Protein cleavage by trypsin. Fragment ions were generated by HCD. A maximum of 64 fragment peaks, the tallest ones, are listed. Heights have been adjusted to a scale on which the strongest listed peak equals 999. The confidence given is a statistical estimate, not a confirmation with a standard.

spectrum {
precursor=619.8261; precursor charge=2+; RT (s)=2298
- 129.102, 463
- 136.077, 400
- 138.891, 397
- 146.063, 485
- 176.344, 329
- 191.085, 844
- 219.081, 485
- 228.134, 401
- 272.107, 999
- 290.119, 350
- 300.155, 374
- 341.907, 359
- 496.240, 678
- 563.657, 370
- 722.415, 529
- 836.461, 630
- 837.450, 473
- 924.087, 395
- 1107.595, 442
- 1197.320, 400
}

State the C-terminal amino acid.
Residue: lysine (K).

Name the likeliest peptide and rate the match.
MSALNLIDAYK
Estimated confidence: 99%

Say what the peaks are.
129.102 y1-18; 136.077 imm(Y); 191.085 a2; 219.081 b2; 228.134 internal-LN; 272.107 b3-18; 290.119 b3; 300.155 internal-IDA; 496.240 y4; 722.415 y6; 836.461 y7; 1107.595 y10

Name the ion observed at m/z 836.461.
Assignment for m/z 836.461: y7, i.e. the last 7 residues (NLIDAYK), charge 1+.

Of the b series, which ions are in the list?
b2 and b3.